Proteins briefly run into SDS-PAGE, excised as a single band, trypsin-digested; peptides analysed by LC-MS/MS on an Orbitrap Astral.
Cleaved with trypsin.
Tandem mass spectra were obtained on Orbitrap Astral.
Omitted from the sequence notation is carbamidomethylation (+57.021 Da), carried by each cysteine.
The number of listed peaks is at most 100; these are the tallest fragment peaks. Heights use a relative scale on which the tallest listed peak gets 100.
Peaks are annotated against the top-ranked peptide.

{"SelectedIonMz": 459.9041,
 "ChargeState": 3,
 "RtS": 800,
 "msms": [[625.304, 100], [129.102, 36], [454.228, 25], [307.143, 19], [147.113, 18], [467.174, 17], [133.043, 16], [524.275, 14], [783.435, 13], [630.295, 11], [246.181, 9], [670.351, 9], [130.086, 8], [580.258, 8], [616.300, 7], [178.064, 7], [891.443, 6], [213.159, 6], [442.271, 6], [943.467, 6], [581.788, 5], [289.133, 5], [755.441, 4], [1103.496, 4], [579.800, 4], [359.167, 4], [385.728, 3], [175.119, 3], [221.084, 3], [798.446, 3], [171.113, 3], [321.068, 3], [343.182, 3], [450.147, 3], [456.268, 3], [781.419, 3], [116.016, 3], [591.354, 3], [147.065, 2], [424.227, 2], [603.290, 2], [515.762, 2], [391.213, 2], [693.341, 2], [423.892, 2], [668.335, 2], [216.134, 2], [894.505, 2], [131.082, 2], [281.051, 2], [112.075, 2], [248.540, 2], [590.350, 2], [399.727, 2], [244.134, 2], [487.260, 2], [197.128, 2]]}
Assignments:
129.10: y1-H2O
130.09: y1-NH3
133.04: imm. C(cam)
147.11: y1
216.13: b2
244.13: b4²⁺
289.13: y2-H2O
307.14: y2
321.07: internal-CC
343.18: b6²⁺
359.17: internal-SDR
391.21: b7-NH3²⁺
399.73: b7²⁺
450.15: y3-NH3
454.23: precursor-NH3³⁺
456.27: b8²⁺
467.17: y3
487.26: b4
515.76: y8-NH3²⁺
524.28: y8²⁺
580.26: y4
581.79: y9²⁺
616.30: b10²⁺
625.30: y10²⁺
668.34: b6-NH3
693.34: y5
781.42: b7-NH3
798.45: b7
891.44: y7
894.51: b8-NH3
Match: KSDRPTLICCK (near certain, 99%)
Modifications: only the fixed ones; Chemical formula: C56H100N18O18S2; Error: +0.0 ppm; Bonds covered: 9 of 10; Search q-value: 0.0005; Order not fixed by the main ion series: P5-T6